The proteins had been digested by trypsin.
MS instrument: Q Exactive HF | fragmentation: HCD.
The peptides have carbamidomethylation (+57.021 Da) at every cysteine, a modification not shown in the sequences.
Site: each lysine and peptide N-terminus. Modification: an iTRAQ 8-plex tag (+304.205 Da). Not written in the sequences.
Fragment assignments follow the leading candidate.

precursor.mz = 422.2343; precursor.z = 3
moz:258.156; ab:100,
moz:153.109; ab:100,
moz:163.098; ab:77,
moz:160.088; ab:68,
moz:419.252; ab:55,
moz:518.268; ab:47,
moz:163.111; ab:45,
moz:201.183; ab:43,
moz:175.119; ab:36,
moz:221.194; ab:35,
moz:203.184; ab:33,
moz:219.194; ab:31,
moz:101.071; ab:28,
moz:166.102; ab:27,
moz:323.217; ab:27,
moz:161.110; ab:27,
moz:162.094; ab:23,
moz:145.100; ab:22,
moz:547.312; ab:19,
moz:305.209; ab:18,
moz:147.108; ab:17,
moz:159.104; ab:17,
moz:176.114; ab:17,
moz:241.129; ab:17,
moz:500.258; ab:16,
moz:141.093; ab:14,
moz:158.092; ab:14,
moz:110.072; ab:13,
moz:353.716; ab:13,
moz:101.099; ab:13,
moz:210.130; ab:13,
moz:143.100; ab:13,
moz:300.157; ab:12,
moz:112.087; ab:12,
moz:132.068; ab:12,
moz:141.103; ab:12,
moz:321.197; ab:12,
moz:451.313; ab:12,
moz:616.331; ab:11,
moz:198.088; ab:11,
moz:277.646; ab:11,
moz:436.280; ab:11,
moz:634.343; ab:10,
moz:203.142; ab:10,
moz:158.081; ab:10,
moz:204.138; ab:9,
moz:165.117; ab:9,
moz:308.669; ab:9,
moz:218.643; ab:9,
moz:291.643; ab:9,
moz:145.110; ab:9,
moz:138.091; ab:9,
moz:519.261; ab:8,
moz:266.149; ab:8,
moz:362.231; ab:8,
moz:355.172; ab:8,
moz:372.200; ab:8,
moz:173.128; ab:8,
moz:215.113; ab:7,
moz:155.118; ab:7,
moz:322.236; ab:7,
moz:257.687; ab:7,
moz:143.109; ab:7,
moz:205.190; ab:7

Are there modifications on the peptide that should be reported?
No, none.

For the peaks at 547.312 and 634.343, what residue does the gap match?
The peaks are 87.031 apart, matching serine (S) with residue mass 87.032.

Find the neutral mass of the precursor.
The value is 1263.681 Da, the product of (m/z − 1.00728) and 3.

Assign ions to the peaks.
y2-H2O = 258.156, b1 = 419.252, y5 = 518.268, y1 = 175.119, imm(Q) = 101.071, b2 = 547.312, intact tag = 305.209, y5-H2O = 500.258, y1-NH3 = 158.092, imm(R-NH3) = 112.087, b3-H2O = 616.331, b3 = 634.343, y3-H2O = 372.200

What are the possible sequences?
1) NQSIGANTR - 0.98

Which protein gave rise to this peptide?
Elongation factor EF-G (fus, B0JHL1), residues 2 to 10.